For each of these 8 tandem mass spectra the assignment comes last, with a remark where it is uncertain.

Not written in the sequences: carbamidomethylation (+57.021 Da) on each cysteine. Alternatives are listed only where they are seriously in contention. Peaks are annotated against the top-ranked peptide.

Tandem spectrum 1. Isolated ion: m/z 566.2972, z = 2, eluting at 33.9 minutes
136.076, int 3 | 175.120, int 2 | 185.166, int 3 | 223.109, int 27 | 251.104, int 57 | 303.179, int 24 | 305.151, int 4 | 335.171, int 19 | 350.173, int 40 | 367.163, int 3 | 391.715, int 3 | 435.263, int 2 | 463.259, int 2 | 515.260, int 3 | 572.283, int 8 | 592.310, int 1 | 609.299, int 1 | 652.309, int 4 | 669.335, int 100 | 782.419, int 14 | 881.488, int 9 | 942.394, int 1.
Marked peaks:
* 669.335 = y6
* 251.104 = b2
* 350.173 = b3
* 223.109 = a2
* 303.179 = y2
* 335.171 = y6^2
* 782.419 = y7
* 881.488 = y8
* 572.283 = y5
* 652.309 = y6-NH3
* 367.163 = PGPD internal
* 391.715 = y7^2
* 515.260 = y4
* 136.076 = immonium Y
* 175.120 = y1
* 463.259 = b4
* 435.263 = a4
Call: SYVLPGPDQR
ID confidence: 99%
Other candidates: nothing close
Error: +6.9 ppm
Source protein: Isoleucine--tRNA ligase, mitochondrial (IARS2, Q9NSE4)
Residues: 608-617
Precursor neutral mass: 1130.580 Da

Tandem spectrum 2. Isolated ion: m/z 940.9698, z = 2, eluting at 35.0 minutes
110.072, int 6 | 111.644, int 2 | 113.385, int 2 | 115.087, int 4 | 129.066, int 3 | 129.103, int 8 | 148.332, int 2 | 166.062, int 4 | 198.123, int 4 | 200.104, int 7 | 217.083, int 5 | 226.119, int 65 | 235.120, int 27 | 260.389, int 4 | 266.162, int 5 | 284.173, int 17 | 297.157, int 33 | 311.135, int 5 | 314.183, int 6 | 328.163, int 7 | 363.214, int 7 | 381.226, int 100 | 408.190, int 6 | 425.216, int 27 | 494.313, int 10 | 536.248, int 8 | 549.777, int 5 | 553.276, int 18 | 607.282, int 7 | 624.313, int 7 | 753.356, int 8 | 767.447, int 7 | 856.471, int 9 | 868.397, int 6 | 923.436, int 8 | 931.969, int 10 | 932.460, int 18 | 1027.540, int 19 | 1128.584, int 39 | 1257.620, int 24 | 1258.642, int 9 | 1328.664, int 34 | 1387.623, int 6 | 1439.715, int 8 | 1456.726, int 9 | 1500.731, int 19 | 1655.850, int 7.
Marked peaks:
* 381.226 = y3
* 226.119 = b2
* 1128.584 = y10
* 1328.664 = y12
* 297.157 = b3
* 235.120 = PH internal
* 425.216 = b4
* 1257.620 = y11
* 1027.540 = y9
* 553.276 = b5
* 932.460 = p-NH3^2
* 284.173 = y2
* 494.313 = y4
* 931.969 = p-H2O^2
* 1456.726 = y13
* 856.471 = y7
* 129.103 = y1-H2O
* 536.248 = b5-NH3
* 753.356 = b7
* 363.214 = y3-H2O
* 328.163 = QAQ internal
* 624.313 = b6
* 607.282 = b6-NH3
* 200.104 = QA internal
* 110.072 = immonium H
* 408.190 = b4-NH3
* 1387.623 = b13
* 266.162 = y2-H2O
* 198.123 = a2
Call: PQAQQAETGNSFQLPHK
ID confidence: 99%
Other candidates: nothing close
Error: +3.9 ppm
Source protein: Insulin-like peptide INSL5 (INSL5, Q9Y5Q6)
Residues: 54-70
Precursor neutral mass: 1879.925 Da

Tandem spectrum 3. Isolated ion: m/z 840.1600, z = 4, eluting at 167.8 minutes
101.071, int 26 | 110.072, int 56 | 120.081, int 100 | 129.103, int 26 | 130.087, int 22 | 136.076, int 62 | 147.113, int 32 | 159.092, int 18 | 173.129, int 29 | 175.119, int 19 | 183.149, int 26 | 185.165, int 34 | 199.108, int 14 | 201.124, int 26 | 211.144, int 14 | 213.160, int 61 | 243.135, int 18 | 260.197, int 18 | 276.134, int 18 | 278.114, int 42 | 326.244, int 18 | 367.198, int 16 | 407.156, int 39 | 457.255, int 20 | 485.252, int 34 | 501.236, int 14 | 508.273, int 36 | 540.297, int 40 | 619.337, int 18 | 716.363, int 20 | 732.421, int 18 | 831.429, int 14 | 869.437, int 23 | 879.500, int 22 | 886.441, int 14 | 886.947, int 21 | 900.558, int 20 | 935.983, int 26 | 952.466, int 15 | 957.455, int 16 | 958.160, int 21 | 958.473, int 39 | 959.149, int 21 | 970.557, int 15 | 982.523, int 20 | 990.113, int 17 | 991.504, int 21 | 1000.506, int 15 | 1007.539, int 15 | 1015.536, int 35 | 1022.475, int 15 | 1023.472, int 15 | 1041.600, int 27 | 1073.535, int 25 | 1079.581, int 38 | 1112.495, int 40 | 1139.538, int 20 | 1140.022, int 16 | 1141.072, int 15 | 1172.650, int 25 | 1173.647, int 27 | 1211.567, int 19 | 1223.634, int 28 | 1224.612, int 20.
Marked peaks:
* 120.081 = immonium F
* 136.076 = immonium Y
* 110.072 = immonium H
* 1112.495 = b10
* 540.297 = y9^2
* 1079.581 = y9
* 485.252 = b4
* 147.113 = y1
* 173.129 = a2
* 129.103 = y1-H2O
* 183.149 = PL-CO internal
* 935.983 = y16^2
* 201.124 = b2
* 101.071 = immonium Q
* 1073.535 = y18^2
* 869.437 = y7
* 130.087 = y1-NH3
* 991.504 = y17-NH3^2
* 886.947 = y15^2 iso1
* 982.523 = y8
* 457.255 = a4
* 1139.538 = b20^2
* 1211.567 = b11
* 276.134 = FQ internal
* 260.197 = y2
* 1022.475 = b18^2
* 886.441 = y15^2
* 211.144 = PL internal
Call: SLFHPEDTGQVFQVSHSFPHPLYDMSLLK at M+1
ID confidence: 60%
Other candidates: SLFHPEDTGQVFQ[Deamidated]VSHSFPHPLYDMSLLK [30%]
Source protein: Prostate-specific antigen (KLK3, P07288)
Residues: 79-107
Precursor neutral mass: 3356.611 Da (M+1 peak)

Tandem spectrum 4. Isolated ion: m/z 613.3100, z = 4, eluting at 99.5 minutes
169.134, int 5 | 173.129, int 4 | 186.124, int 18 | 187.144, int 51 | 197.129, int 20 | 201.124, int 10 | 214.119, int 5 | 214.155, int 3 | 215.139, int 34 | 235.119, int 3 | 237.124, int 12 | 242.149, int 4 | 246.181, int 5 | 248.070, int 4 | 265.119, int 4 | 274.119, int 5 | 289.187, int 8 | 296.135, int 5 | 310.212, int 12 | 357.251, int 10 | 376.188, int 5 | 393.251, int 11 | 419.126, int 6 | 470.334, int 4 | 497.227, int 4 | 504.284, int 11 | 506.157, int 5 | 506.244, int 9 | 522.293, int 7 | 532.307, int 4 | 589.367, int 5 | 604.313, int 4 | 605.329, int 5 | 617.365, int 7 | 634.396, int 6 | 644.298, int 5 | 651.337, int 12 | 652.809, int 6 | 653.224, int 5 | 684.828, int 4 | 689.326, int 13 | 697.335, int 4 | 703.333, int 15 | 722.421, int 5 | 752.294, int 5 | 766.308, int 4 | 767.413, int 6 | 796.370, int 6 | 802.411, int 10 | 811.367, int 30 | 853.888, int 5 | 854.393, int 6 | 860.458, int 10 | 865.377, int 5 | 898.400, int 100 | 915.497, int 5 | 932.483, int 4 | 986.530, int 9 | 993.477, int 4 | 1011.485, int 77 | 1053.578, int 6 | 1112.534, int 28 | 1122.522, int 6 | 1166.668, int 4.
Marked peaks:
* 898.400 = y7
* 1011.485 = y8
* 187.144 = TL-CO internal
* 215.139 = TL internal
* 811.367 = y6
* 1112.534 = y9
* 197.129 = y3^2
* 651.337 = y5
* 393.251 = y3
* 504.284 = y4-H2O
* 201.124 = a2
* 506.244 = y8^2
* 522.293 = y4
* 419.126 = CEE internal
* 506.157 = SCEE internal
* 246.181 = y2
* 376.188 = EFV internal
* 993.477 = y8-H2O
* 604.313 = b10-H2O^2
* 248.070 = SC internal
Call: VEEERTLN[Deamidated]PRLTLSCEEFVK
ID confidence: 75%
Other candidates: VEEERTLNPRLTLSCEEFVK at M+1 [10%]
Source protein: Persulfide dioxygenase ETHE1, mitochondrial (ETHE1, O95571)
Residues: 205-224
Precursor neutral mass: 2449.211 Da

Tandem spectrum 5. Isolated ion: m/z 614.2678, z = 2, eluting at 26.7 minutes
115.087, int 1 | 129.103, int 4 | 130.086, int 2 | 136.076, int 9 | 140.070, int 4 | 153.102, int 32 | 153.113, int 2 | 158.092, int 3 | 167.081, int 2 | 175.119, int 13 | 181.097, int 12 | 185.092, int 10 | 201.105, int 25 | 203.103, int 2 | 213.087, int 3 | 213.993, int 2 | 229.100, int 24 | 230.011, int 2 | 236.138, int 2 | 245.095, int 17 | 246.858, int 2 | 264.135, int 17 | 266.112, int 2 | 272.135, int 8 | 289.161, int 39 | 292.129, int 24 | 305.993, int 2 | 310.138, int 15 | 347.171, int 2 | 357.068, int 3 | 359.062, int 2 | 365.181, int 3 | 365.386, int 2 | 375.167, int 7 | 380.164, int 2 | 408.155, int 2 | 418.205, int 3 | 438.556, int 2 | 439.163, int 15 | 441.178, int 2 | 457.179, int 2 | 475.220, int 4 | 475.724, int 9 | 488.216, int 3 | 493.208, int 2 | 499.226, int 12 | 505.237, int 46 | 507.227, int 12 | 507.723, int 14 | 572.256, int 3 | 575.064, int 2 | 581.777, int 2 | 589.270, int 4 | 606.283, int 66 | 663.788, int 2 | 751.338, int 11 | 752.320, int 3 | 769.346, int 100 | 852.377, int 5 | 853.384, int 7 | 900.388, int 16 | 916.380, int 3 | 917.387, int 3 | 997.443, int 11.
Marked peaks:
* 769.346 = y6
* 606.283 = y5
* 505.237 = y4
* 289.161 = y2
* 201.105 = PM-CO internal
* 229.100 = PM internal
* 900.388 = y7
* 310.138 = b3-H2O
* 175.119 = y1
* 499.226 = y8^2
* 997.443 = y8
* 751.338 = y6-H2O
* 136.076 = immonium Y
* 272.135 = y2-NH3
* 213.087 = b2-H2O
* 488.216 = y4-NH3
* 752.320 = y6-NH3
* 418.205 = y3
* 158.092 = y1-NH3
* 441.178 = b4-H2O
* 493.208 = TPMY internal
* 203.103 = a2
Call: Q[Deamidated]TPMYTSENR
ID confidence: 99%
Other candidates: nothing close
Error: -2.2 ppm
Source protein: Factor associated with metabolism and energy (CCDC198, Q9NVL8)
Residues: 139-148
Precursor neutral mass: 1226.521 Da

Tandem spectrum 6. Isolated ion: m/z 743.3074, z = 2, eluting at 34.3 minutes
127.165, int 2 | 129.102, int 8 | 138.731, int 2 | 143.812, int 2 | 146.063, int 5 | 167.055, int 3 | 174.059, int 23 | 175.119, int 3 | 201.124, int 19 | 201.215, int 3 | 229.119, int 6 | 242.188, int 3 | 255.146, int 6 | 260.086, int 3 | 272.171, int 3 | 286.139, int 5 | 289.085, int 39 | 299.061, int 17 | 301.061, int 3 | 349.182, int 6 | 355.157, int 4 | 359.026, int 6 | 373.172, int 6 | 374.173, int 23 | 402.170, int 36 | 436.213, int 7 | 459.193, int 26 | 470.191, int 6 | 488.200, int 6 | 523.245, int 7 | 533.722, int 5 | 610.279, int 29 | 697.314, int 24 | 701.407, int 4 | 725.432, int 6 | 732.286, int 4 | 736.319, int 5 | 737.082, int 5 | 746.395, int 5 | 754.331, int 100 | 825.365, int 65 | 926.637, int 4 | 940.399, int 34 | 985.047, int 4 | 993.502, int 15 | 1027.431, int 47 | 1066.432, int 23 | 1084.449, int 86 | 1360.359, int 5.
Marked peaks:
* 754.331 = y8
* 1084.449 = y12
* 825.365 = y9
* 1027.431 = y11
* 289.085 = b2
* 402.170 = b3
* 940.399 = y10
* 610.279 = y6
* 459.193 = b4
* 697.314 = y7
* 174.059 = b1
* 1066.432 = y12-H2O
* 374.173 = a3
* 201.124 = DL-CO internal
* 523.245 = y5
* 436.213 = y4
* 373.172 = DLGS internal
* 229.119 = DL internal
* 349.182 = y3
* 146.063 = a1
* 533.722 = y12-H2O^2
* 736.319 = y8-H2O
* 286.139 = DLG internal
* 732.286 = b7
* 175.119 = y1
* 260.086 = GSD internal
Call: [Acetyl]-MDLGSDAGSSSSSSR
ID confidence: 99%
Other candidates: nothing close
Error: -3.1 ppm
Precursor neutral mass: 1484.600 Da

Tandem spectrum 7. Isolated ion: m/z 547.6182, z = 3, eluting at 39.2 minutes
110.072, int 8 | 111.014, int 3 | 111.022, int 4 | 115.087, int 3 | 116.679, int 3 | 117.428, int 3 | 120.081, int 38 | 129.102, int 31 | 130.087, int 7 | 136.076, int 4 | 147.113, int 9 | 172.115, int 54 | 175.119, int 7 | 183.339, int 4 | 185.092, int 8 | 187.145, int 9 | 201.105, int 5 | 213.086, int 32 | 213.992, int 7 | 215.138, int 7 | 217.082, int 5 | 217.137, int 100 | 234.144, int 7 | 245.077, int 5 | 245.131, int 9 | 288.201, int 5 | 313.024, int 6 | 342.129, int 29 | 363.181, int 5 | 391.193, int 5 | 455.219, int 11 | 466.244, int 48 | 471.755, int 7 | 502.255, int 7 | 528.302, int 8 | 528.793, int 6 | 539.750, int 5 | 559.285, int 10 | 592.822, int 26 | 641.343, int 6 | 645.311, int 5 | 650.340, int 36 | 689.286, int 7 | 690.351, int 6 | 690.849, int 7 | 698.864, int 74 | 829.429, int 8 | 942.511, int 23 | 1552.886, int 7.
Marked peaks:
* 217.137 = a2
* 698.864 = y13^2
* 466.244 = y13^3
* 650.340 = y12^2
* 213.086 = PD internal
* 129.102 = y1-H2O
* 342.129 = PDE internal
* 592.822 = y11^2
* 942.511 = y9
* 559.285 = y6
* 245.131 = b2
* 147.113 = y1
* 528.302 = y10^2
* 829.429 = y8
* 185.092 = PD-CO internal
* 234.144 = y2
* 471.755 = y9^2
* 130.087 = y1-NH3
* 690.849 = y13-NH3^2 iso1
* 690.351 = y13-NH3^2
* 245.077 = DE internal
* 217.082 = DE-CO internal
Call: MLPDEILNRGPGNSK
ID confidence: 99%
Other candidates: nothing close
Error: -1.5 ppm
Source protein: Factor associated with metabolism and energy (CCDC198, Q9NVL8)
Residues: 208-222
Precursor neutral mass: 1639.833 Da

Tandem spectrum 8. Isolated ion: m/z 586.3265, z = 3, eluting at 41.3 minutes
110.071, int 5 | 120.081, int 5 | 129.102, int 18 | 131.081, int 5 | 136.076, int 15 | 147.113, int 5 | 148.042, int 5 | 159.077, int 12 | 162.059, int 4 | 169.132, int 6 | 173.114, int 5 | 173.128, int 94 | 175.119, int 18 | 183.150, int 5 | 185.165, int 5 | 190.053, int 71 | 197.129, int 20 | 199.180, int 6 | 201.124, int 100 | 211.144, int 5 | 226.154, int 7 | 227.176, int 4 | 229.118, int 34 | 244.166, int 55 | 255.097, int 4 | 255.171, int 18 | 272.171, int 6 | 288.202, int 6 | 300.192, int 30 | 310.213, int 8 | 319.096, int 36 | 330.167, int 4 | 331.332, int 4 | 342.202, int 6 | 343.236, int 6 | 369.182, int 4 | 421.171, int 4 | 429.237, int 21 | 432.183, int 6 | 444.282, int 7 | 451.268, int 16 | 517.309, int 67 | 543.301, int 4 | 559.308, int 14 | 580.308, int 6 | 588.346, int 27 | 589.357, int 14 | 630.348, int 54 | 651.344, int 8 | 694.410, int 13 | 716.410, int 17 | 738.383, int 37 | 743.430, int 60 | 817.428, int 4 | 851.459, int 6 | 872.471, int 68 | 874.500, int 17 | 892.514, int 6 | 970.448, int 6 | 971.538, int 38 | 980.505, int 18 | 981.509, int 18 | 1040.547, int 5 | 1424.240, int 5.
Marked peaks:
* 872.471 = y8
* 743.430 = y7
* 244.166 = y2
* 630.348 = y6
* 971.538 = y9
* 300.192 = SVL internal
* 429.237 = SLVE internal
* 129.102 = y1-H2O
* 559.308 = y5
* 444.282 = y4
* 226.154 = y2-H2O
* 343.236 = y3
* 342.202 = LVE internal
* 147.113 = y1
Call: [Carbamyl]-DSVLKSLVEIADTVPK
ID confidence: 95%
Other candidates: nothing close
Error: -2.4 ppm
Source protein: Importin-5 (IPO5, O00410)
Residues: 234-249
Precursor neutral mass: 1755.958 Da

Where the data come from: Sample origin: Homo sapiens. Fragmentation was done with HCD.